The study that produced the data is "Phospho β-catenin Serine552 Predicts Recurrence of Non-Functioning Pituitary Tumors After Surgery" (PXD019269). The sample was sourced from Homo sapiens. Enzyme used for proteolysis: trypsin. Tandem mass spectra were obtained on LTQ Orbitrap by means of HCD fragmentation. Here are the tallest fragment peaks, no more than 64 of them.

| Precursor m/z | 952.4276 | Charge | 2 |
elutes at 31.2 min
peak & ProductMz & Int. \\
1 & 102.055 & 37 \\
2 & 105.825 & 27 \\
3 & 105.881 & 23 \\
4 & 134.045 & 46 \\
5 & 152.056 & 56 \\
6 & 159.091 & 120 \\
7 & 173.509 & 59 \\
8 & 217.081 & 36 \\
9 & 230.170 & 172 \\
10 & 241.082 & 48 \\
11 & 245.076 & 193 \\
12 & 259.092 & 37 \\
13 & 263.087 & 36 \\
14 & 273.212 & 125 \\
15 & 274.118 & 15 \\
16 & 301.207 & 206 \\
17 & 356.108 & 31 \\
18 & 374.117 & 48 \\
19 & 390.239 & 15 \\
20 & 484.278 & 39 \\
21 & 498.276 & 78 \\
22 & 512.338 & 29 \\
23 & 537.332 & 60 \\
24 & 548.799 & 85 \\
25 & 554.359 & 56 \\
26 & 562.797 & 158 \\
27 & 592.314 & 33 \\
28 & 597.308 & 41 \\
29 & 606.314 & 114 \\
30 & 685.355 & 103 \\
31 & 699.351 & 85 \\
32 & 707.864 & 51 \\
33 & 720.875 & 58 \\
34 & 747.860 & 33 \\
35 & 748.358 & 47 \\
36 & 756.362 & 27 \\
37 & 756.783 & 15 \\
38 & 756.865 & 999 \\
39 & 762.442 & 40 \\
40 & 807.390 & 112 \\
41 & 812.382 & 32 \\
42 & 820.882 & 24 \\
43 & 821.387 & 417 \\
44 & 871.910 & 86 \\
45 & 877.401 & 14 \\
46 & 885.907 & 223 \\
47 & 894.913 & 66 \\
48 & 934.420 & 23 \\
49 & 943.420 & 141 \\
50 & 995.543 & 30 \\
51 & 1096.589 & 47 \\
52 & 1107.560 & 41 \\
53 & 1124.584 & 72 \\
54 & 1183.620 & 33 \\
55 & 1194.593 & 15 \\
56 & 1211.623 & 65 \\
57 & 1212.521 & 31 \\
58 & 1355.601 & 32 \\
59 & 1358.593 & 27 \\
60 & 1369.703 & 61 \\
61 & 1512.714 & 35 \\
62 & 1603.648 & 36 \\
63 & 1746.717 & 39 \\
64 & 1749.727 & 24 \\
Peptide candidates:
1) [TMT6plex]-APRPQSEESWDEED (almost certain, 99%)
Calculated monoisotopic mass: 1902.8435 Da; Mass error: -1.5 ppm; Intensity explained: 77%; Bonds covered: 9 of 13; Protein: Secretogranin-1 (CHGB, P05060); Species: Homo sapiens; Specificity: one end was not made by the enzyme; Order taken from the database: P2-R3, P4-E7
Interpreted peaks:
ion	m/z
imm E	102.055
y1	134.045
imm W	159.091
int. SE	217.081
intact tag	230.170
int. EE-H2O	241.082
y2-H2O	245.076
int. EE	259.092
y2	263.087
a1	273.212
int. SW	274.118
b1	301.207
y3-H2O	374.117
b7^2+	498.276
b3-NH3	537.332
b3	554.359
b8^2+	562.797
b9-H2O^2+	597.308
b9^2+	606.314
b10^2+	699.351
b11-H2O^2+	747.860
b11-NH3^2+	748.358
b11^2+	756.865
b5-NH3	762.442
b12-H2O^2+	812.382
b12^2+	821.387
b13-NH3^2+	877.401
b13^2+	885.907
p-H2O^2+	943.420
b7	995.543
a8	1096.589
b8-NH3	1107.560
b8	1124.584
a9	1183.620
b9-NH3	1194.593
b9	1211.623
b11	1512.714
y13	1603.648